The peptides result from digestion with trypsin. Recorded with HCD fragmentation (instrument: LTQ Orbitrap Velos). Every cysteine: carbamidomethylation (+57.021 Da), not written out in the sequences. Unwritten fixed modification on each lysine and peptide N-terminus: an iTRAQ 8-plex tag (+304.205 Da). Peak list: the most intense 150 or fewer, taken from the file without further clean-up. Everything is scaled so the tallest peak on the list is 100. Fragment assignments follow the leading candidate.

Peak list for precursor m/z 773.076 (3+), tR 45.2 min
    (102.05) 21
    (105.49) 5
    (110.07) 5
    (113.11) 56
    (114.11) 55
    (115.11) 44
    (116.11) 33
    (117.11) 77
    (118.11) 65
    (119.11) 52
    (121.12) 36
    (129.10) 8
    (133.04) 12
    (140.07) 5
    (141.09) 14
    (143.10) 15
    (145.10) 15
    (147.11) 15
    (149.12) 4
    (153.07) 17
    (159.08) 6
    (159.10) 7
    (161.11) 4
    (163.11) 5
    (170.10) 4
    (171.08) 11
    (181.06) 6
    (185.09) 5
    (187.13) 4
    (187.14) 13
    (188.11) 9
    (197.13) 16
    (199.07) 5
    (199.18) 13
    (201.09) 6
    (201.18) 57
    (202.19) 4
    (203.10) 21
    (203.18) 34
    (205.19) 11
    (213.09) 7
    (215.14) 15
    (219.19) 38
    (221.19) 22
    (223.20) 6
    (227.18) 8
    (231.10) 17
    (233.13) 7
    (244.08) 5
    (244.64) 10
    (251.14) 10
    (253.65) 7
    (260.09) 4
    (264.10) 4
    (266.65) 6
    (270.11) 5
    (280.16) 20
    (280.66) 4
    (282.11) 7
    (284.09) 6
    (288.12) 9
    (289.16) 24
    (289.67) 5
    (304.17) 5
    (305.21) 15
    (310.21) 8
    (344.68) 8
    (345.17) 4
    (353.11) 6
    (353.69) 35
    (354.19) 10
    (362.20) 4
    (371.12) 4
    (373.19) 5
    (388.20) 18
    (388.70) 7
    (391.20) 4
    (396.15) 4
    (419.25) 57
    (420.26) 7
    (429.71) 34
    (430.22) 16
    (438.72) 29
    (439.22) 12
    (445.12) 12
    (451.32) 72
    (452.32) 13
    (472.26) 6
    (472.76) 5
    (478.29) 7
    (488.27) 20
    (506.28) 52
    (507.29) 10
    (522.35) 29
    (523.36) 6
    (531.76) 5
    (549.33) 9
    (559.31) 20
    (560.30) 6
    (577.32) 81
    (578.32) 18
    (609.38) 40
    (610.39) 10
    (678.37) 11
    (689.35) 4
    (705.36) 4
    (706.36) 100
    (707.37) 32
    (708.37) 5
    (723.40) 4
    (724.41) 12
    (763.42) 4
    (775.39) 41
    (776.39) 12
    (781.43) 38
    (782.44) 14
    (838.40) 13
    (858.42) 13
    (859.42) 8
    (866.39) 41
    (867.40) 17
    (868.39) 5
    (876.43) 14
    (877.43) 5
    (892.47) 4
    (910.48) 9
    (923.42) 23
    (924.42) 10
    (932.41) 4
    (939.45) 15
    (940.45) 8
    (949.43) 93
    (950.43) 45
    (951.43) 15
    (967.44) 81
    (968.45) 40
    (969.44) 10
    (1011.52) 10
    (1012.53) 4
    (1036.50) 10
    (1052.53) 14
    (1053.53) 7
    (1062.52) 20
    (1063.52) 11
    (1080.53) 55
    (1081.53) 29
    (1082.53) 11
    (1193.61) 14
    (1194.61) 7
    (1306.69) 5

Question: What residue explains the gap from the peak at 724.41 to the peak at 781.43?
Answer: With a residue mass of 57.02, glycine (G) matches the gap of 57.02.

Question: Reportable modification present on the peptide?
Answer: Nope.

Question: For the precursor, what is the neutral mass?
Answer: Taking the proton mass 1.00728 off the m/z and then multiplying by 3 gives 2316.206 Da.

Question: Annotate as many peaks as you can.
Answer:
706.36: b(4)
949.43: b(6)-18
967.44: b(6)
577.32: b(3)
117.11: reporter
451.32: y(1)
118.11: reporter
419.25: b(1)
113.11: reporter
1080.53: b(7)
114.11: reporter
506.28: b(2)
119.11: reporter
950.43: b(6)-18 isotope
115.11: reporter
866.39: b(5)
609.38: y(3)
968.45: b(6) isotope
781.43: y(5)
121.12: reporter
116.11: reporter
707.37: b(4) isotope
1081.53: b(7) isotope
522.35: y(2)
203.10: internal TE-28
102.05: immonium E
488.27: b(2)-18
1062.52: b(7)-18
559.31: b(3)-18
578.32: b(3) isotope
231.10: internal TE
867.40: b(5) isotope
197.13: internal TL-18
305.21: cleaved tag
939.45: a(6)
951.43: b(6)-18 2nd isotope
215.14: internal TL
1052.53: a(7)
1193.61: b(8)
782.44: y(5) isotope
838.40: a(5)
187.14: internal TL-28
452.32: y(1) isotope
199.18: internal LI-28
133.04: immonium C(cam)
724.41: y(4)
678.37: a(4)
1082.53: b(7) 2nd isotope
1063.52: b(7)-18 isotope
969.44: b(6) 2nd isotope
610.39: y(3) isotope
507.29: b(2) isotope
1011.52: y(7)
288.12: internal SAE
910.48: y(6)
549.33: a(3)
227.18: internal LI
940.45: a(6) isotope
213.09: internal TE-18
1194.61: b(8) isotope
1053.53: a(7) isotope
478.29: a(2)
420.26: b(1) isotope
523.36: y(2) isotope
201.09: internal AE
159.08: internal SA
1306.69: b(9)
708.37: b(4) 2nd isotope
270.11: internal SAE-18
868.39: b(5) 2nd isotope
763.42: y(5)-18
1012.53: y(7) isotope
892.47: y(6)-18
260.09: internal GDS

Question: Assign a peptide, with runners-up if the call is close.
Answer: NSAECTLILTEGDSAK (99%)

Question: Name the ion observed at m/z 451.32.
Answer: mz=451.32; ion=y(1); description=the last residue (K), charge 1+